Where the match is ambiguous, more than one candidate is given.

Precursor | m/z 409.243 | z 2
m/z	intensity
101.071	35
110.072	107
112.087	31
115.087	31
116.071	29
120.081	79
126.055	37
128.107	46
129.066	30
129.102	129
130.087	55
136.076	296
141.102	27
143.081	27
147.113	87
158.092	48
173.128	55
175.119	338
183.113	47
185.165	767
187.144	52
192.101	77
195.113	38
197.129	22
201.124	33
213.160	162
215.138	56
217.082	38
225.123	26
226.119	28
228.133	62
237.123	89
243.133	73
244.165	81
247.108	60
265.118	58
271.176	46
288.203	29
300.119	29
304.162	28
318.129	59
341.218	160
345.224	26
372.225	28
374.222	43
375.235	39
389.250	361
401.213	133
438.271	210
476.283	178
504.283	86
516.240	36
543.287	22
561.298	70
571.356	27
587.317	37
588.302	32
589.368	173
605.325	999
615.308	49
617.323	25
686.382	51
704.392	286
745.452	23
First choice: LVETTVR
How sure: more likely than not, 80%
Competing matches: LVESKNK - less likely, 15%
The fragments do not clearly separate these candidates.
Precursor neutral mass: 816.471 Da
Matched peaks, taking the likeliest candidate: 175.119 y1 | 375.235 y3 | 476.283 y4 | 605.325 y5 | 704.392 y6 | 213.160 b2 | 158.092 y1-NH3 | 587.317 y5-H2O | 588.302 y5-NH3 | 686.382 y6-H2O | 185.165 a2 | 173.128 internal TV-CO | 183.113 internal TV-H2O | 201.124 internal TV | 112.087 imm(R-NH3)

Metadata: Material from Drosophila melanogaster was analysed. Digestion: trypsin. Setup: Q Exactive, HCD.